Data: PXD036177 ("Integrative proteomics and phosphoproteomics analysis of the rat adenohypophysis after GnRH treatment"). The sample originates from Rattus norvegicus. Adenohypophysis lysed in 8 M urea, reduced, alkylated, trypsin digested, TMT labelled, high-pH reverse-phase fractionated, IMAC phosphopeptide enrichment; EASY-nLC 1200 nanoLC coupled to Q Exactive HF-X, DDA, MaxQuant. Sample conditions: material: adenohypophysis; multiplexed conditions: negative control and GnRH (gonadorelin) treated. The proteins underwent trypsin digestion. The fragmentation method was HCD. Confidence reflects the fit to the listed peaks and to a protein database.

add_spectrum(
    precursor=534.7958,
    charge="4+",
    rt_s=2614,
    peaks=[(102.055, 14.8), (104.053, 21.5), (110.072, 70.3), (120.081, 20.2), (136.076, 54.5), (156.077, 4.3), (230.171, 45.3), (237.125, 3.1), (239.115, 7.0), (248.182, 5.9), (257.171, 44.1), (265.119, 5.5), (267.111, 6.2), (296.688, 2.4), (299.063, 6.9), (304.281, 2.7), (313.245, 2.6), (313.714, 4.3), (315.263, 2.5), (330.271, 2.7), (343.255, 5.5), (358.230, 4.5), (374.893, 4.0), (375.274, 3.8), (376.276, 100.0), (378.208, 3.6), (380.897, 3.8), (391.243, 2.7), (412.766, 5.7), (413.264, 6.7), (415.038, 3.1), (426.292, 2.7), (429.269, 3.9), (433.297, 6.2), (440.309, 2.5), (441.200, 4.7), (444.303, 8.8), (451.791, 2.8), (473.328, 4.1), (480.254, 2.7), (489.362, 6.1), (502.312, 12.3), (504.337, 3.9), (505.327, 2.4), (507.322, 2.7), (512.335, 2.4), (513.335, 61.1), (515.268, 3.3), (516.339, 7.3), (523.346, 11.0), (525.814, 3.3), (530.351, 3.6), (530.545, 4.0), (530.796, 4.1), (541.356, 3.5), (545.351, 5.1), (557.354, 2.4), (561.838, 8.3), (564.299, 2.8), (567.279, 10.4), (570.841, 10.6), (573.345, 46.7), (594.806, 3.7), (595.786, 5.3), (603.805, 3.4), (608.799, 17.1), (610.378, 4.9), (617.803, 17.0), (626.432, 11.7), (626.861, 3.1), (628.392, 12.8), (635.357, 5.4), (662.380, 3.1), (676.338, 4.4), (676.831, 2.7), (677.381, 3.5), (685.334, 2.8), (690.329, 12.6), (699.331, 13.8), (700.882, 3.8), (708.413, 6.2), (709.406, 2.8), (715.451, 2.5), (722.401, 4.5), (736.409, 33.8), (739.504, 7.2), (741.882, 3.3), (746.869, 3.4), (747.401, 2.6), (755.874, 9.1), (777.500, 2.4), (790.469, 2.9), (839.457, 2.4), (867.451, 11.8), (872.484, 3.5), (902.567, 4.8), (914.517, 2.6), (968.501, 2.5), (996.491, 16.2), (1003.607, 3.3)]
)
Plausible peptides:
1) [TMT6plex]-LTEYMEHTYLIHK[TMT6plex] (confident, 99%)
Calculated monoisotopic mass: 2135.1491 Da | Mass error: +2.3 ppm | Explained intensity: 74% | From protein: Oxysterol-binding protein-related protein 1 (Osbpl1a, Q8K4M9) | Protein positions: 580-592 | Organism: Rattus norvegicus | Measured neutral mass: 2135.154 Da | Residues the ladder does not order: none
Matched peaks:
102.055 E immonium
104.053 M immonium
110.072 H immonium
136.076 Y immonium
230.171 cleaved tag
237.125 TY-28 internal
239.115 HT internal
257.171 y2(2+)
265.119 TY internal
267.111 EH internal
313.714 y3(2+)
315.263 a1
343.255 b1
376.276 y1
380.897 y7(3+)
426.292 b2-18
444.303 b2
451.791 y5(2+)
502.312 y6(2+)
513.335 y2
545.351 a3
561.838 y7-18(2+)
567.279 b7(2+)
570.841 y7(2+)
573.345 b3
608.799 b8-18(2+)
617.803 b8(2+)
635.357 y8(2+)
690.329 b9-18(2+)
699.331 b9(2+)
700.882 y9(2+)
708.413 a4
736.409 b4
739.504 y4
746.869 b10-18(2+)
755.874 b10(2+)
839.457 a5
867.451 b5
902.567 y5
968.501 a6
996.491 b6
1003.607 y6